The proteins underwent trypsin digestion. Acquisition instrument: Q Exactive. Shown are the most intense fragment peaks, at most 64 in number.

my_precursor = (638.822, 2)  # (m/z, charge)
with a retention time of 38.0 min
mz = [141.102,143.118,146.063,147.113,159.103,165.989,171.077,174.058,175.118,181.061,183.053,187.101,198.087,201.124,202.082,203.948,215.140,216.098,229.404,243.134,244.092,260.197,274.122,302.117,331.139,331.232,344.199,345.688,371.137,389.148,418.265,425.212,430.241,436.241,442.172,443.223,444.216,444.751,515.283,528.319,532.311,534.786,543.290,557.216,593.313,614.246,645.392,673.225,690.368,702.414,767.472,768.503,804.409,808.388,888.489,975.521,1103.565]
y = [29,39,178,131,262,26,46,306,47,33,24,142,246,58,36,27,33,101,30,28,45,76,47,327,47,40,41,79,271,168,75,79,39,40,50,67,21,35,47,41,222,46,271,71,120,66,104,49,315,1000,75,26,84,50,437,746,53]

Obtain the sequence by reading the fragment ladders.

Charge 2+ and m/z 638.822 put the neutral mass of the precursor at 1275.629 Da.

y series, reading in from the C-terminus, initial value water plus a proton (19.018):
y1 147.113: +128.095 = K
y2 260.197: +113.084 = L/I
y3 331.232: +71.035 = A
y4 418.265: +87.033 = S
y5 532.311: +114.046 = N
y6 645.392: +113.081 = L/I
y7 702.414: +57.022 = G
y8 888.489: +186.075 = W
y9 975.521: +87.032 = S
From the last y ion up to MH+: 301.12 = a gap that fits D + W (order open)

In the b series, reading runs from the N-terminus and begins at a proton (1.007):
b1 174.058: +173.051 = M with the terminal +42.01
b2 302.117: +128.059 = Q
b3 389.148: +87.031 = S

The peptide [+42.0106]-MQSWGINSAIK is the match, with a theoretical mass of 1275.628 Da. Caveat: nothing in these steps tells L from I.

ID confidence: 0.99
Interpreted peaks: y1 (147.11), y2 (260.20), y3 (331.23), y4 (418.27), y5 (532.31), y6 (645.39), y7 (702.41), y8 (888.49), y8(2+) (444.75), y9 (975.52), b1 (174.06), b2 (302.12), b3 (389.15), y5-NH3 (515.28), y8-NH3(2+) (436.24), y10-H2O(2+) (543.29), b3-H2O (371.14), b4-H2O (557.22), b5-H2O (614.25), a1 (146.06), a2 (274.12), QS-H2O internal (198.09), NS internal (202.08), QS internal (216.10), SWG internal (331.14)